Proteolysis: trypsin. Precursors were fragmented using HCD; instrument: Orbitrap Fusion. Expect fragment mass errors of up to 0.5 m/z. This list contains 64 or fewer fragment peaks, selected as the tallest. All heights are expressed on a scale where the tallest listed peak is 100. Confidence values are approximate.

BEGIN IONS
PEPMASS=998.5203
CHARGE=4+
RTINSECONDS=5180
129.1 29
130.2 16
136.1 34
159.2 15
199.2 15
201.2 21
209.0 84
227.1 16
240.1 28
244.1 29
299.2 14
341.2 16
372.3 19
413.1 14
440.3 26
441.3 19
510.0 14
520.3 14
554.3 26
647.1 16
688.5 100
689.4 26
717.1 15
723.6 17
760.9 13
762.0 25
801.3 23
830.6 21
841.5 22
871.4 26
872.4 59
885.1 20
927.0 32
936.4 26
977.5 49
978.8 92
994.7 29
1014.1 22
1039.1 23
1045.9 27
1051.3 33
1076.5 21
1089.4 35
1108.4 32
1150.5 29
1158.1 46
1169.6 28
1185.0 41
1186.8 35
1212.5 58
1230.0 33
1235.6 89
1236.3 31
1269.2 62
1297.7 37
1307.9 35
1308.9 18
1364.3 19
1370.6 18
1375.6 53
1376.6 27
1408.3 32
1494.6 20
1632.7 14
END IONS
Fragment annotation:
129.1  y(1)-H2O
227.1  y(2)-NH3
240.1  b(2)-H2O
244.1  y(2)
372.3  y(3)
647.1  b(11) 2+
760.9  b(13) 2+
801.3  y(7)
872.4  b(24) 3+
1150.5  y(10)
1158.1  b(21) 2+
1169.6  y(32) 3+
1235.6  y(23) 2+
1307.9  b(24) 2+
1364.3  b(25) 2+
1632.7  y(30) 2+
Interpretation: KEIIQDVTLHDLDVANARPQGGQDILSMMGQLMKPK via the M+1 peak (prob. 0.70); or KEIIQDVTLHDLDVAN(+0.98)ARPQGGQDILSMMGQLMKPK (prob. 0.10)
Deamidation and a 13C precursor both add about 1 Da.
Observed mass: 3990.052 Da (M+1 peak)